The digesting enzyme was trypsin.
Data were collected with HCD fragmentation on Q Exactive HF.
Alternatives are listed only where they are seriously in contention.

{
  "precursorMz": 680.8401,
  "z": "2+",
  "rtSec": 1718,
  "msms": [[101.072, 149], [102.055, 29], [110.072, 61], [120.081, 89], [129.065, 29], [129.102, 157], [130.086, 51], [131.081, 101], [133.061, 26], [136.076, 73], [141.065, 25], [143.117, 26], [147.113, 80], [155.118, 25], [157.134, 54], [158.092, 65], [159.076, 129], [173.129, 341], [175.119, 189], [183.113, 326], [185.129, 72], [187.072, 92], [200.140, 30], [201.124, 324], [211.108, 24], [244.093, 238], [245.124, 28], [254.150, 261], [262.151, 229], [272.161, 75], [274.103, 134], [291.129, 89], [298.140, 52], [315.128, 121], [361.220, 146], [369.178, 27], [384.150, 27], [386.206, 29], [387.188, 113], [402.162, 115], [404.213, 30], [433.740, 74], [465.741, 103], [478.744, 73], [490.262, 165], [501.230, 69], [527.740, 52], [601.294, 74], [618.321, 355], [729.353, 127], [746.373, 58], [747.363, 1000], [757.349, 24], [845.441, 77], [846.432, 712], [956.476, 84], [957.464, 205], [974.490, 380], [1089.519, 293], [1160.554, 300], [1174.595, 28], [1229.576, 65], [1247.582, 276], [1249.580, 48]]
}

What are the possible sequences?
* (cam)-EVTGGLDDTQLR: 0.85

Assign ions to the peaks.
175.119: y1 +R | 747.363: y6 | 974.490: y9 +GGL | 187.072: b1 +(cam)-E | 387.188: b3 +VT | 501.230: b5 +GG | 158.092: y1-NH3 | 956.476: y9-H2O | 957.464: y9-NH3 | 478.744: y9-H2O++ | 369.178: b3-H2O | 159.076: a1 | 101.072: Q immonium | 102.055: E immonium